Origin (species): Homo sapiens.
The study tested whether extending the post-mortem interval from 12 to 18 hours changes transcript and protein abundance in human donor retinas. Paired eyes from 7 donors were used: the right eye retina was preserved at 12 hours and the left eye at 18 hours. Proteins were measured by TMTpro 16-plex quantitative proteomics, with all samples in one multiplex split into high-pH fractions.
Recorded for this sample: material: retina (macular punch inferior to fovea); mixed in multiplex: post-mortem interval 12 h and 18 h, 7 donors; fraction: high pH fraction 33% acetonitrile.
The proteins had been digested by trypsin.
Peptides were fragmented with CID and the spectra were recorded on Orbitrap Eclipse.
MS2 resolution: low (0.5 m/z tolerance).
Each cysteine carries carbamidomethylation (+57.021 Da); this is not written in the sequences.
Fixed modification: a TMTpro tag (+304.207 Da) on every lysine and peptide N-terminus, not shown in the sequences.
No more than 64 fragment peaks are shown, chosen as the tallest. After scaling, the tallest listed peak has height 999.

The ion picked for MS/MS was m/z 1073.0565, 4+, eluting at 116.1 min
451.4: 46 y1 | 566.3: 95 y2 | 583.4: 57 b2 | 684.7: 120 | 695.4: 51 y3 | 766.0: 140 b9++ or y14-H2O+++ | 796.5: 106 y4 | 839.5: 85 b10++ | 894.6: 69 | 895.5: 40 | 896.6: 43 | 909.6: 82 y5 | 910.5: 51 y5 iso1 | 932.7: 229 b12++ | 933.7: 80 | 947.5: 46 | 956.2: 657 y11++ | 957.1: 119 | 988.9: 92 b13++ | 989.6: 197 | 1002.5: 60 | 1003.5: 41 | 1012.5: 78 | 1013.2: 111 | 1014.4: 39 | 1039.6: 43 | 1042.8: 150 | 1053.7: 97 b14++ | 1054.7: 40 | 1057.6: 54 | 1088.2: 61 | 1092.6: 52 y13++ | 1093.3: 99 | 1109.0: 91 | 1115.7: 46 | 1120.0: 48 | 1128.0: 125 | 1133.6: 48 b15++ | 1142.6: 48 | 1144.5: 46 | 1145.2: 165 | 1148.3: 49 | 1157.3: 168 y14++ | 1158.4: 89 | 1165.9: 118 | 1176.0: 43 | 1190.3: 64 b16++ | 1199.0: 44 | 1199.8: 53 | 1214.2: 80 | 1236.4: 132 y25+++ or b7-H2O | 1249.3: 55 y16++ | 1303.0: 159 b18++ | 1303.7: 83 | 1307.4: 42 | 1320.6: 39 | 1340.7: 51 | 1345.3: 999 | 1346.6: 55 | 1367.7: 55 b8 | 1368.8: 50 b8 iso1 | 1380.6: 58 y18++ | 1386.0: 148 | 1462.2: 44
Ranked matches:
#1 FMPIM[+15.9949]QWLYFDALECLPEDKEVLTEDK (fairly confident, 85%)
#2 FM[+15.9949]PIMQWLYFDALECLPEDKEVLTEDK (doubtful, 15%)
The peaks do not settle the modification site.
Mods: oxidation on M5 | Theoretical neutral mass: 4288.1968 Da | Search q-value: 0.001 | From protein: Ubiquitin-like modifier-activating enzyme 1 (UBA1, P22314) | Position in protein: 417-443 | Neutral mass: 4288.197 Da | Order not shown by the fragments: F1-M2, P3-L8, P17-E18, D19-V22